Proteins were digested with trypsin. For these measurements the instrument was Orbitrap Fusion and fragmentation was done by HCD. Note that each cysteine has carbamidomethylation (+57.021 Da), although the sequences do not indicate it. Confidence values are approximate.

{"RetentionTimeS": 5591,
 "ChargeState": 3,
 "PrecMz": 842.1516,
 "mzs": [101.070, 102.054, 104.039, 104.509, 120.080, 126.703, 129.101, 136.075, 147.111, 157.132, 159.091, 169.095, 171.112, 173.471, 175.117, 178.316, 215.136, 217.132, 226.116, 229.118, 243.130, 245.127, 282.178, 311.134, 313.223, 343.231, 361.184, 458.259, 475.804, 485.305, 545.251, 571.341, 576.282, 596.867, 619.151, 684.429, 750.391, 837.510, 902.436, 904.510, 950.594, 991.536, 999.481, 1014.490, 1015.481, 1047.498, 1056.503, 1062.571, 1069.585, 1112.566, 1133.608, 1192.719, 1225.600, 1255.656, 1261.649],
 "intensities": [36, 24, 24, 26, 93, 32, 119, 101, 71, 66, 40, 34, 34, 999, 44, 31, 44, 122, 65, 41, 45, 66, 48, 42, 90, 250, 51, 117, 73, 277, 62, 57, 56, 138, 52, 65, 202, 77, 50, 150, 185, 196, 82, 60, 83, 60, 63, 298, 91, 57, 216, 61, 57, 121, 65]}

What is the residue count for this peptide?
25 residues long.

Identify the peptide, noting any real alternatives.
KIAPGTGLVLLEAQAASGYIIDPVK (0.99)

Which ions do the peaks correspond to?
101.070 immonium Q | 102.054 immonium E | 129.101 y1-H2O | 136.075 immonium Y | 147.111 y1 | 226.116 int(APG) | 313.223 b3 | 343.231 y3 | 458.259 y4 | 475.804 b10(2+) | 571.341 y5 | 596.867 b12(2+) | 684.429 y6 | 837.510 b9 | 904.510 y8 | 950.594 b10 | 991.536 y9 | 1062.571 y10 | 1133.608 y11 | 1192.719 b12
Apparently also in the isolation window: ALPFWNEEIVPQIK, charge 2, m/z 842.46; its peaks: 282.178 b3 | 485.305 y4 | 1069.585 y9 | 1255.656 y10